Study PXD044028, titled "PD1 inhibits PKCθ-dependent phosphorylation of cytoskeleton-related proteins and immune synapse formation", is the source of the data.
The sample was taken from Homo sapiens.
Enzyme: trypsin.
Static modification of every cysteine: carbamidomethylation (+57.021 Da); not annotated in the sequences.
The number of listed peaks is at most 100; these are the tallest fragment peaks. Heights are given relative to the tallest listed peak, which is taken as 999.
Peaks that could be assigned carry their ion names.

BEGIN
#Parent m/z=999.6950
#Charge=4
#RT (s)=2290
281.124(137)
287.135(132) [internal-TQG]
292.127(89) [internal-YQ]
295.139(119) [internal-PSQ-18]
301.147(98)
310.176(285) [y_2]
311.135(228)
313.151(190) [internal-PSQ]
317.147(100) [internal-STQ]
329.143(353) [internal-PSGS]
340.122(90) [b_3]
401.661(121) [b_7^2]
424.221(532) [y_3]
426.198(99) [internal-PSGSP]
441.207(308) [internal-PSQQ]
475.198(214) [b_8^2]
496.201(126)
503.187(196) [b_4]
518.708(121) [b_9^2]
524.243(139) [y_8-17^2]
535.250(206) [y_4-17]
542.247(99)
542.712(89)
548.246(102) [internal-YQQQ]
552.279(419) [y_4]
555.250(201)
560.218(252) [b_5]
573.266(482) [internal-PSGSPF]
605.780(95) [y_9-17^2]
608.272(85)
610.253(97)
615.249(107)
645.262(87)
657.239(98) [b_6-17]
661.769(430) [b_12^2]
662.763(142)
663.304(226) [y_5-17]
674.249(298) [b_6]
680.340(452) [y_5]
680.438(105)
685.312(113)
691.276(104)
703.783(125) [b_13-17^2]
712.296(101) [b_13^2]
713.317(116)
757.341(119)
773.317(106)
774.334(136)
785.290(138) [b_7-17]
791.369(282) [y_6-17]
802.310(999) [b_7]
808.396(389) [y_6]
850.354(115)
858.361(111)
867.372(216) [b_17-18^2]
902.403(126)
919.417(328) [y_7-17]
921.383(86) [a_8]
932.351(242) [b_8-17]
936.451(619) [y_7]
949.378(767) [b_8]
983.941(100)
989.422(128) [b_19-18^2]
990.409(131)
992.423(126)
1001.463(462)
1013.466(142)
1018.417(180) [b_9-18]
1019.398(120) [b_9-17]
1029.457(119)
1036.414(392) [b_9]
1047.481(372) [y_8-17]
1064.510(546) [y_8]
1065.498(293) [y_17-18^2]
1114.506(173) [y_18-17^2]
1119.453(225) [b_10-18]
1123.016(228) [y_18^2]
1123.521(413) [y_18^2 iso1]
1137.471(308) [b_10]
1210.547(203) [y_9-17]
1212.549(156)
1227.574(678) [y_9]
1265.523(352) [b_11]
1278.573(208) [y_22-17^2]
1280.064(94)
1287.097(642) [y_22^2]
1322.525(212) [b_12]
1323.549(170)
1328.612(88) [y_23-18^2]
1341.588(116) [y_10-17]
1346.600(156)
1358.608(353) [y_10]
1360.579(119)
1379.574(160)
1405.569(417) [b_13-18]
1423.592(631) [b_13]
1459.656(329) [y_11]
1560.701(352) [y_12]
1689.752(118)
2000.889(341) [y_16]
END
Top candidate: HDSYGNQFSTQGTPSGSPFPSQQTTMYQQQQQNYK (prob. 0.99)
Modifications: none
Calculated monoisotopic mass: 3994.7453 Da
Error: +1.4 ppm
Explained intensity: 80%
Cleavages seen: 24 of 34
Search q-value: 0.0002
Order not shown by the fragments: H1-S3, P14-S17, P18-F19, P20-Q23, Y34-K35